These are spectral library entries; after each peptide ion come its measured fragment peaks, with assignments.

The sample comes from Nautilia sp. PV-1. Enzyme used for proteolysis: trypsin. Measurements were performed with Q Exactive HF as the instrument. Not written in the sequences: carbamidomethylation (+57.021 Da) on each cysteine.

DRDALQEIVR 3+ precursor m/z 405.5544
101.071	8	imm Q
110.071	27	?
120.081	24	?
129.102	32	?
130.086	8	?
136.075	24	?
147.113	12	?
175.119	72	y1
185.165	12	?
216.200	26	?
216.216	34	?
216.227	21	?
216.236	12	?
257.160	24	y2-NH3
274.187	35	y2
301.187	11	?
313.684	14	y5-H2O 2+
373.204	7	?
387.161	45	b3
387.271	51	y3
430.202	27	a4
458.199	100	b4
473.284	14	?
498.304	7	y4-H2O
516.313	85	y4
543.289	51	a5
571.282	79	b5
627.343	47	y5-NH3
644.372	28	y5
Est. probability: 99%

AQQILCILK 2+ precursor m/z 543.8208
101.071	15	imm Q
110.071	23	?
116.932	15	?
120.081	90	?
129.102	64	y1-H2O
132.139	15	?
136.075	75	?
147.112	77	y1
157.133	17	?
175.118	25	?
183.076	100	b2-NH3
187.144	15	?
200.102	77	b2
216.116	86	?
216.132	46	?
216.142	48	?
218.533	16	?
260.196	17	y2
262.118	57	?
328.161	18	b3
330.180	17	?
387.205	58	int. ILC
403.195	32	?
462.270	45	?
533.311	50	y4
646.393	89	y5
712.367	21	?
759.476	78	y6
825.446	18	?
870.508	32	y7-NH3
887.535	97	y7
916.398	17	?
998.569	24	y8-NH3
Est. probability: 99%